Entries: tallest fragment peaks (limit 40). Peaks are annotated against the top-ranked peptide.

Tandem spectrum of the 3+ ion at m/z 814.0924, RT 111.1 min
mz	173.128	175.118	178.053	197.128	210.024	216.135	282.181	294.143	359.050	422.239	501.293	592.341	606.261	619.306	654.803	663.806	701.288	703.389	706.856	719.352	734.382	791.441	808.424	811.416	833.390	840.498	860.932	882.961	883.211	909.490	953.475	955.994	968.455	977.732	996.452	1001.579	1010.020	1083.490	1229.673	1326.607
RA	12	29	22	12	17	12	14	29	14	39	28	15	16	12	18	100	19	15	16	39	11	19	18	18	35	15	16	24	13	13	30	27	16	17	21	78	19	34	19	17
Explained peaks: y2 294.143, y3 422.239, y5 592.341, y7 791.441, y9 1001.579, y9^2 501.293, y11 1229.673, b5 606.261, b6 719.352, b7 833.390, b8 996.452, b9 1083.490, b11 1326.607, b11^2 663.806, b15^2 860.932, b17^2 953.475, b18^2 1010.020, y6-17 703.389, y16-17^2 909.490, b11-18^2 654.803, a8 968.455, precursor-17^3 808.424, int SK 216.135, int PLA 282.181
Best candidate: RSTC(+57.02)TINYSKDLPLAQGIKFQ, probability 0.99
Elemental formula: C107H174N30O33S
Theoretical neutral mass: 2439.2580 Da
Precursor mass error: -1.1 ppm
Intensity explained: 70%
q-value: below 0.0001
Source protein: Alpha-aminoadipic semialdehyde dehydrogenase (ALDH7A1, P49419)
Protein positions: 519-539
Stretches of unproven order: R1-T5, P13-L14, F20-Q21

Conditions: The study's record names Homo sapiens and Mus musculus. Cleaved with trypsin. Measurements were performed with Q Exactive as the instrument.